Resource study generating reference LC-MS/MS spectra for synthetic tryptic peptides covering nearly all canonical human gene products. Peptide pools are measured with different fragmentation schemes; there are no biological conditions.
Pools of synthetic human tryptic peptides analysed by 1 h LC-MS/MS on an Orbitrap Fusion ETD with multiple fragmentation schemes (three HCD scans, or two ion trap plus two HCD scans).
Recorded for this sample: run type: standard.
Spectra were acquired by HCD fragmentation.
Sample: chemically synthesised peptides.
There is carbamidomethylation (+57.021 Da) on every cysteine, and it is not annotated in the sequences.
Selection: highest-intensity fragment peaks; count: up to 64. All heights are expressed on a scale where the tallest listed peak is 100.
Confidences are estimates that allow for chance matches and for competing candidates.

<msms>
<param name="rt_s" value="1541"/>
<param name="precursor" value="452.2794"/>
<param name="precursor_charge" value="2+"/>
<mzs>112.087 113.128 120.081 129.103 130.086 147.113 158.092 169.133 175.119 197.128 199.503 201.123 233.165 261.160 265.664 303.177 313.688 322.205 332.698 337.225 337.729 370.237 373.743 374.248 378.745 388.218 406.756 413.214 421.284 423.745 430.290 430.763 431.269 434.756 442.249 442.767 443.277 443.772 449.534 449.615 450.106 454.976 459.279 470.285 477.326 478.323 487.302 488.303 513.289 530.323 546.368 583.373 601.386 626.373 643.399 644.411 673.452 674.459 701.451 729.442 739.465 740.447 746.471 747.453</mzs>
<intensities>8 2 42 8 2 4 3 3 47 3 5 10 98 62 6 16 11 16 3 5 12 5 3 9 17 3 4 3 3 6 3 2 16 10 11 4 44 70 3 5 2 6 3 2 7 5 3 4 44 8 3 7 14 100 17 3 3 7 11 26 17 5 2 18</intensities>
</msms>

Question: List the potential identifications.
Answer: FLLARGAR
Match probability: 99%
Other possibilities: none close

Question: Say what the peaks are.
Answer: 112.09 imm(R-NH3), 120.08 imm(F), 158.09 y1-NH3, 175.12 y1, 233.17 a2, 261.16 b2, 265.66 y5^2, 303.18 y3, 313.69 y6-NH3^2, 322.21 y6^2, 370.24 y7-NH3^2, 374.25 b3, 378.75 y7^2, 442.25 y4-NH3, 443.28 prec-H2O^2, 443.77 prec-NH3^2, 459.28 y4, 513.29 y5-NH3, 530.32 y5, 583.37 b5-H2O, 601.39 b5, 626.37 y6-NH3, 643.40 y6, 701.45 a7, 729.44 b7, 739.47 y7-NH3

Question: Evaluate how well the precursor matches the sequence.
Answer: Compared with the calculated m/z (452.2798), the error amounts to -0.9 ppm.

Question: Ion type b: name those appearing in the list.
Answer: b2, b3, b5 and b7.

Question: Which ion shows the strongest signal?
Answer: You are looking at y6-NH3 at m/z 626.373, which corresponds to the last 6 residues (LARGAR), charge 1+ after loss of ammonia.

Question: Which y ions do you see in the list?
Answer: y1, y3, y4, y5, y6 and y7.